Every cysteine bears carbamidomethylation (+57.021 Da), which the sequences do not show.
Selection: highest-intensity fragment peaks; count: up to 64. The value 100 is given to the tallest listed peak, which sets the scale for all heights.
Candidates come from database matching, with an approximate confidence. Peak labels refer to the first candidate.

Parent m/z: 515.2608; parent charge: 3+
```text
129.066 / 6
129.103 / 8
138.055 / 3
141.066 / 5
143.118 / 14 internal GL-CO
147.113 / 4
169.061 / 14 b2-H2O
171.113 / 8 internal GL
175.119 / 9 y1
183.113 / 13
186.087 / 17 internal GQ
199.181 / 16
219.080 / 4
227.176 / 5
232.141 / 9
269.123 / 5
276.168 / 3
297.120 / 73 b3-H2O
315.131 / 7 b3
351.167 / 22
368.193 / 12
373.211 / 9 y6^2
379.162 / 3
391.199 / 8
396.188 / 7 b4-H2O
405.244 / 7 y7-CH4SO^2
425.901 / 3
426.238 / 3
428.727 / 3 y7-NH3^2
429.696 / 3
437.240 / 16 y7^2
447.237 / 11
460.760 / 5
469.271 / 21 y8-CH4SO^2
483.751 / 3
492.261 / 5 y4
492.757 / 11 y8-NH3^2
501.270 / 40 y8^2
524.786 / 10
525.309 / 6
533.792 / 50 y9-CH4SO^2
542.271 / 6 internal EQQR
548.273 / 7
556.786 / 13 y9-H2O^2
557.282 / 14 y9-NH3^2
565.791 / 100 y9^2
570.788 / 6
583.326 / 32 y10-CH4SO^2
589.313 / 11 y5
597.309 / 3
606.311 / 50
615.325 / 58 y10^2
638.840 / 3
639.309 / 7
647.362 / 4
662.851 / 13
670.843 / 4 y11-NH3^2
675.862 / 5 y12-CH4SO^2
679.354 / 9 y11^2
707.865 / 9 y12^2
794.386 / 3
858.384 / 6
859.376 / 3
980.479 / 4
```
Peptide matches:
1. EGQVEQQRPGLM[+15.9949]R | firm
Modifications: oxidation on M12; Theoretical neutral mass: 1542.7573 Da; Intensity explained: 67%; Bond coverage: 10 of 12; Neutral mass: 1542.761 Da

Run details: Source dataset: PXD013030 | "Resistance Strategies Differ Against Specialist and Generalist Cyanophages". Sample conditions: organism: Synechococcus; treatment: cyanophage infection. The digesting enzyme was trypsin. Tandem mass spectra were obtained on Q Exactive by means of HCD fragmentation.